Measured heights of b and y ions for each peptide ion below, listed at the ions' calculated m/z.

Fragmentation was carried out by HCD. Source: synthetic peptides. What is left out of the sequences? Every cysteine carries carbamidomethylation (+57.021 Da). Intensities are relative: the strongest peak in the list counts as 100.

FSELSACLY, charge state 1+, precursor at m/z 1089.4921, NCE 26
182.081 [3] y1 | 235.108 [12] b2 | 295.165 [17] y2 | 364.150 [55] b3 | 455.196 [92] y3
477.234 [60] b4 | 526.233 [20] y4 | 564.266 [39] b5 | 613.265 [30] y5 | 635.304 [75] b6
726.349 [31] y6 | 795.334 [100] b7 | 855.392 [11] y7 | 908.418 [74] b8 | 942.424 [3] y8

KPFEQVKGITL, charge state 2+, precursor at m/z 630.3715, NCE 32
132.102 [11] y1 | 226.155 [31] b2 | 233.150 [100] y2 | 373.223 [11] b3 | 429.248 [3] b7^2
457.758 [28] b8^2 | 514.300 [36] b9^2 | 531.350 [30] y5 | 564.824 [26] b10^2 | 566.324 [33] y10^2
729.393 [66] b6 | 758.477 [10] y7 | 857.488 [30] b7 | 887.520 [17] y8 | 914.509 [25] b8
1027.594 [41] b9 | 1034.588 [23] y9 | 1131.641 [35] y10

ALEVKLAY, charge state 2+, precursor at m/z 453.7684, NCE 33
182.081 [68] y1 | 185.128 [100] b2 | 253.118 [15] y2 | 314.171 [22] b3 | 366.202 [7] y3
413.239 [6] b4 | 418.250 [3] y7^2 | 494.297 [56] y4 | 541.334 [58] b5 | 593.366 [44] y5
654.419 [14] b6 | 722.408 [47] y6 | 725.456 [6] b7 | 835.492 [2] y7

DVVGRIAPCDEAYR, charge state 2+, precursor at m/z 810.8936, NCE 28
175.119 [16] y1 | 215.103 [6] b2 | 314.171 [2] b3 | 409.219 [15] y3 | 527.294 [10] b5
538.262 [61] y4 | 606.788 [1] b11^2 | 625.801 [2] y10^2 | 640.378 [3] b6 | 642.306 [2] b12^2
653.289 [2] y5 | 654.312 [2] y11^2 | 703.846 [5] y12^2 | 711.415 [19] b7 | 753.380 [100] y13^2
910.372 [21] y7 | 968.498 [5] b9 | 981.409 [15] y8 | 1083.525 [55] b10 | 1094.494 [10] y9
1212.568 [13] b11 | 1283.605 [9] b12 | 1446.668 [10] b13

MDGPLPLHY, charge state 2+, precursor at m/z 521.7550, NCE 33
182.081 [10] y1 | 247.075 [28] b2 | 304.096 [10] b3 | 319.140 [52] y2 | 370.211 [5] y6^2
398.721 [4] y7^2 | 432.224 [4] y3 | 529.277 [100] y4 | 642.361 [13] y5 | 724.370 [3] b7
739.414 [10] y6 | 796.435 [38] y7 | 911.462 [33] y8

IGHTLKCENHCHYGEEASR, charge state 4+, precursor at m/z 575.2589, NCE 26
171.113 [10] b2 | 308.172 [22] b3 | 333.188 [14] y3 | 406.183 [45] y7^2 | 453.855 [10] y11^3
462.231 [39] y4 | 496.559 [26] b12^3 | 550.914 [30] b13^3 | 554.727 [9] y9^2 | 569.921 [16] b14^3
591.273 [12] y5 | 592.911 [17] y14^3 | 612.935 [32] b15^3 | 623.257 [22] y10^2 | 630.605 [16] y15^3
648.295 [91] y6 | 664.288 [100] y16^3 | 680.278 [14] y11^2 | 709.974 [28] y17^3 | 728.981 [75] y18^3
744.335 [91] b12^2 | 811.358 [22] y7 | 824.815 [12] y13^2

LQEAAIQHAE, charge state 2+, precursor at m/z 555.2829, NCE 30
148.060 [11] y1 | 219.098 [3] y2 | 242.150 [87] b2 | 356.156 [40] y3 | 371.193 [23] b3
442.230 [6] b4 | 484.215 [22] y4 | 498.741 [7] y9^2 | 513.267 [6] b5 | 597.299 [21] y5
668.336 [30] y6 | 739.373 [44] y7 | 868.416 [100] y8 | 996.474 [5] y9

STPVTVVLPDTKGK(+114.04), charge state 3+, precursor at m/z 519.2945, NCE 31
189.087 [20] b2 | 261.156 [5] y1 | 318.177 [5] y2 | 380.203 [84] y6^2 | 385.208 [2] b4
436.745 [7] y7^2 | 446.272 [5] y3 | 486.256 [1] b5 | 547.320 [21] y4 | 585.324 [5] b6
586.338 [2] y10^2 | 648.364 [11] b13^2 | 662.347 [18] y5 | 684.393 [8] b7 | 759.400 [100] y6
872.484 [15] y7 | 971.552 [7] y8 | 1070.620 [2] y9 | 1171.668 [4] y10

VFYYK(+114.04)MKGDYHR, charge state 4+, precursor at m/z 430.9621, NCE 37
156.593 [6] y2^2 | 175.119 [62] y1 | 238.124 [5] y3^2 | 247.144 [11] b2 | 312.178 [19] y2
388.196 [9] y6^2 | 453.716 [8] y7^2 | 475.241 [69] y3 | 574.785 [26] y8^2 | 590.268 [13] y4
647.290 [84] y5 | 656.317 [24] y9^2 | 775.385 [80] y6 | 906.425 [100] y7 | 1148.563 [10] y8

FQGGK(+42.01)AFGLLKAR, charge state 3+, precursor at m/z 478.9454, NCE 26
175.119 [1] y1 | 246.156 [3] y2 | 276.134 [14] b2 | 329.224 [2] y6^2 | 333.156 [1] b3
374.251 [4] y3 | 402.758 [3] y7^2 | 438.277 [6] y8^2 | 487.335 [6] y4 | 523.329 [4] y9^2
551.840 [6] y10^2 | 560.283 [1] b5 | 580.351 [100] y11^2 | 600.419 [2] y5 | 631.320 [1] b6
644.380 [8] y12^2 | 657.441 [10] y6 | 804.509 [8] y7 | 875.546 [7] y8

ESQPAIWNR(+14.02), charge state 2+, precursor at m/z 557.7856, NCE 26
189.135 [2] y1 | 217.082 [1] b2 | 303.178 [6] y2 | 345.140 [5] b3 | 385.719 [33] y6^2
449.748 [2] y7^2 | 489.257 [35] y3 | 602.341 [13] y4 | 626.314 [1] b6 | 673.378 [8] y5
770.431 [100] y6 | 898.489 [3] y7

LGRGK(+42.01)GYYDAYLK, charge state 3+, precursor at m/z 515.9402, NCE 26
147.113 [16] y1 | 260.197 [13] y2 | 277.674 [10] b5^2 | 306.185 [4] b6^2 | 386.697 [12] y6^2
387.716 [21] b7^2 | 423.260 [11] y3 | 468.229 [5] y7^2 | 469.248 [4] b8^2 | 494.297 [28] y4
526.762 [15] b9^2 | 554.341 [14] b5 | 562.280 [9] b10^2 | 609.324 [73] y5 | 611.362 [36] b6
688.354 [5] y11^2 | 716.865 [100] y12^2 | 772.388 [87] y6 | 774.426 [49] b7 | 935.451 [12] y7
992.472 [13] y8 | 1286.616 [3] b11